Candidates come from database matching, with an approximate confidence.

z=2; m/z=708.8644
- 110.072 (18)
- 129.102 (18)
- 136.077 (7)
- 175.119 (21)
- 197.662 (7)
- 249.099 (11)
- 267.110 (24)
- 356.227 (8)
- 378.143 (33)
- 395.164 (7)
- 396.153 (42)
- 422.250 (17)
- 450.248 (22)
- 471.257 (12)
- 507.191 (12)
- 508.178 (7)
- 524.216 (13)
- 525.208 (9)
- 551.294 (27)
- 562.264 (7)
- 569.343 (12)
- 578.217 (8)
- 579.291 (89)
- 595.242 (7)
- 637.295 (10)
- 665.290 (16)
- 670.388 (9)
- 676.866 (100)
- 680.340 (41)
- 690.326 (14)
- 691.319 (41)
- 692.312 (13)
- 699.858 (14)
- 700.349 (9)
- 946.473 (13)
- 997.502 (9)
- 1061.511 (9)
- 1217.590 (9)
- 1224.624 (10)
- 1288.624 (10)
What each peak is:
  175.119 y1
  569.343 y5
  670.388 y6
  946.473 y8
  1061.511 y9
  1217.590 y11
  1288.624 y12
  356.227 b4
  471.257 b5
  997.502 y9-CH4SO
  1224.624 y12-CH4SO
  676.866 precursor-CH4SO^2+
  699.858 precursor-H2O^2+
  700.349 precursor-NH3^2+
Candidate: KAGVDM(+15.99)ETPTPVR (99%)
Mods: oxidation on M6; Calculated monoisotopic mass: 1415.7079 Da; Intensity explained: 32%; Backbone bonds with an ion: 7 of 12; Source protein: Oligopeptidase F (DEACI_1797, A0A8S0WN92); Residues: 569-581; Residues the ladder does not order: G3-V4, M6-E7, P9-V12

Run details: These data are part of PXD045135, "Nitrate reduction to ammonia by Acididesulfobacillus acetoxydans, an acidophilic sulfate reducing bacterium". The sample originates from Acididesulfobacillus acetoxydans. Sample details: strain: DSM 29876; material: cells; medium: anoxic basal medium with glycerol and yeast extract; time: mid-exponential phase; treatment: nitrate as electron acceptor (20 mM nitrate). Protein digestion was performed with trypsin. The spectra come from Orbitrap Exploris 480, and fragmentation was by HCD.